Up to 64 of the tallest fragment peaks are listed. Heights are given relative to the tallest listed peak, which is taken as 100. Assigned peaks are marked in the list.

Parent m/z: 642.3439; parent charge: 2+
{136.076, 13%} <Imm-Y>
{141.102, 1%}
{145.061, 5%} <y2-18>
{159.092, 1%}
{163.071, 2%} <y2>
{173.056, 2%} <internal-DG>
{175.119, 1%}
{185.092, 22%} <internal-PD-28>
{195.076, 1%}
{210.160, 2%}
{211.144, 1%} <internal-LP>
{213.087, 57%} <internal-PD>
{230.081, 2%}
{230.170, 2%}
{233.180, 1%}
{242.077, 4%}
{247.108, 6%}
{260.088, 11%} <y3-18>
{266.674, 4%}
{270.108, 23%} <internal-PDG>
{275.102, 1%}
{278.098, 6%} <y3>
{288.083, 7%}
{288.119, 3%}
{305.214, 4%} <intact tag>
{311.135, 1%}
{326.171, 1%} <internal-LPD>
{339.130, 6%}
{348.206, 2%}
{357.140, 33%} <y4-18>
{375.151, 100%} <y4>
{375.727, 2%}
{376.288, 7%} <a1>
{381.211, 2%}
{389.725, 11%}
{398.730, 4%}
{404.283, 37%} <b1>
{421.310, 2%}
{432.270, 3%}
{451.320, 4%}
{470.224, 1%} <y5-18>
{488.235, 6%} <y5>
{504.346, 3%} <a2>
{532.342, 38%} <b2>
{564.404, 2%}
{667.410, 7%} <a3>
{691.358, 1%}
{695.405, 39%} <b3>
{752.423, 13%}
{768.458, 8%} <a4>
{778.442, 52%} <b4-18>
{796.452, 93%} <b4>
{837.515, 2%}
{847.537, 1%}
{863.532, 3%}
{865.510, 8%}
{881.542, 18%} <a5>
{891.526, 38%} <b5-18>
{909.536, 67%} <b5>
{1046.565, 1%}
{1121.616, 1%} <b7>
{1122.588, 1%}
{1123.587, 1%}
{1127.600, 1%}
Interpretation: (tmtpro)-VQYTLPDGS (99%)
Calculated mass: 1282.6730 Da; Backbone bonds with an ion: 7 of 8; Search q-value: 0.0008; Protein's organism: Mus musculus; Order taken from the database: G8-S9

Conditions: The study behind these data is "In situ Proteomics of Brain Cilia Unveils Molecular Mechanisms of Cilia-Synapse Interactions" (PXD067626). The sample under study is from Mus musculus. Experimental condition: extract: streptavidin-enriched biotinylated proteins; fraction: fraction 4. The digesting enzyme was trypsin. Fragmentation: HCD.